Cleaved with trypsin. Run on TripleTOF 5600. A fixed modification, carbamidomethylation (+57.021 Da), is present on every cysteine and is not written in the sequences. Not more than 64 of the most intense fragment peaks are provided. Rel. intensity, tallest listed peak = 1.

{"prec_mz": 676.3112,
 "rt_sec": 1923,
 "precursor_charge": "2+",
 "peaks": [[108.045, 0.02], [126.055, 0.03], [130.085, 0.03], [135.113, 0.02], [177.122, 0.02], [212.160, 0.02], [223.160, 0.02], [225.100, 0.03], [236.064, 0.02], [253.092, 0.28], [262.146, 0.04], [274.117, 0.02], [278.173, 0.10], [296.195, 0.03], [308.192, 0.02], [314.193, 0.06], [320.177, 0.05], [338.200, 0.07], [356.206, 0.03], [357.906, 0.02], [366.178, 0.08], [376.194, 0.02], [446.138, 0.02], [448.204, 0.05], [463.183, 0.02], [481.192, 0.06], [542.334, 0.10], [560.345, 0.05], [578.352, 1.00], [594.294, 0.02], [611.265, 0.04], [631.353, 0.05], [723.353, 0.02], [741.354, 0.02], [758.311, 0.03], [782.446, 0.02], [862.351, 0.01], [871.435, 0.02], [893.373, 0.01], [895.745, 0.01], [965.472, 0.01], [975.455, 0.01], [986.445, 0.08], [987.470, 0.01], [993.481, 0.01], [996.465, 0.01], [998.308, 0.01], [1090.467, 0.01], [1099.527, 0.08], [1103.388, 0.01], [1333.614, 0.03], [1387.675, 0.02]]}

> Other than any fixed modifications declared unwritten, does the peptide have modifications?
Negative.

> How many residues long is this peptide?
The peptide has 11 residues.

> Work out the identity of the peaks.
y1-NH3 130.085, a2 225.100, b2 253.092, b3 366.178, y4 448.204, b5 594.294, y5 611.265, b6-H2O 723.353, b6 741.354, b8 975.455, y8 986.445, b9 1090.467, y9 1099.527

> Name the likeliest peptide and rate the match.
1. DHIDIFYADDK (99%)

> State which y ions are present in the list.
y4, y5, y8 and y9.

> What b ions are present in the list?
b2, b3, b5, b6, b8 and b9.

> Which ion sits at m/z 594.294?
Peak at m/z 594.294, assigned b5: the first 5 residues (DHIDI), charge 1+.

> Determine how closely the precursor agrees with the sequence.
The expected m/z is 676.3119, making the error -1.0 ppm.